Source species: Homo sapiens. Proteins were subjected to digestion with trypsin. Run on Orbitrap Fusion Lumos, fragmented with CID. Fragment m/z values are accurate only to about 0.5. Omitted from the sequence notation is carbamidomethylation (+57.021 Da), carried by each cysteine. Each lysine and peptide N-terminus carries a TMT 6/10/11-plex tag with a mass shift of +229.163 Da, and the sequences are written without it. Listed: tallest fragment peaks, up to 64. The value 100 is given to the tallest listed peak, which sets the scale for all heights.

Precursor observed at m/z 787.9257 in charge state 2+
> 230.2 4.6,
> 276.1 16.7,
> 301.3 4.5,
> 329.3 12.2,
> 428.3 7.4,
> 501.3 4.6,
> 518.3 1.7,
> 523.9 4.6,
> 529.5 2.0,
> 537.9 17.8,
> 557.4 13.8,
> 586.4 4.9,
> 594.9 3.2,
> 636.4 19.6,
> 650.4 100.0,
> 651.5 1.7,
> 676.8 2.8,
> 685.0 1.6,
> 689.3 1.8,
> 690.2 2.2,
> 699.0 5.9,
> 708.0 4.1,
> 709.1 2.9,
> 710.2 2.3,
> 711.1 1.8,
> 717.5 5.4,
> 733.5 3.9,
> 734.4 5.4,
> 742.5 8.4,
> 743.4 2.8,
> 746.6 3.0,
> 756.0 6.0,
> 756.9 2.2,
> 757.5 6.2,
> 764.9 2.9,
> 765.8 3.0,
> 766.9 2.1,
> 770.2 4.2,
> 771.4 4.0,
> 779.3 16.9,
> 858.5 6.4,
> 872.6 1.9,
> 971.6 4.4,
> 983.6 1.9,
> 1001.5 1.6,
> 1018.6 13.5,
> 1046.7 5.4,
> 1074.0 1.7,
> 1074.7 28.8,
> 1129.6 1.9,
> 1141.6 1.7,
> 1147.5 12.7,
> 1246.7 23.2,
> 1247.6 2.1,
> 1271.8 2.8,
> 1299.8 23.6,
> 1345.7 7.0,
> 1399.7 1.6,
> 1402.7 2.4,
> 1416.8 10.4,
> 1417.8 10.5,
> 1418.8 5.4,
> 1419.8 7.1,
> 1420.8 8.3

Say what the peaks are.
  650.4 b7++
  1074.7 b5+
  1299.8 b7+
  1246.7 y8+
  537.9 b5++
  779.3 precursor-H2O++
  276.1 y2+
  557.4 b3+
  1018.6 y6+
  1147.5 y7+
  329.3 b1+
  428.3 b2+
  858.5 y5+
  699.0 b8++
  1046.7 a5+
  717.5 b4+
  586.4 b6++
  501.3 y4+
  301.3 a1+
  1271.8 a7+
  1247.6 y8+ iso1
  529.5 a3+
  1129.6 y7-H2O+
  1001.5 y6-NH3+

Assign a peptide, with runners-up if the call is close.
VVECKPQPC (99%)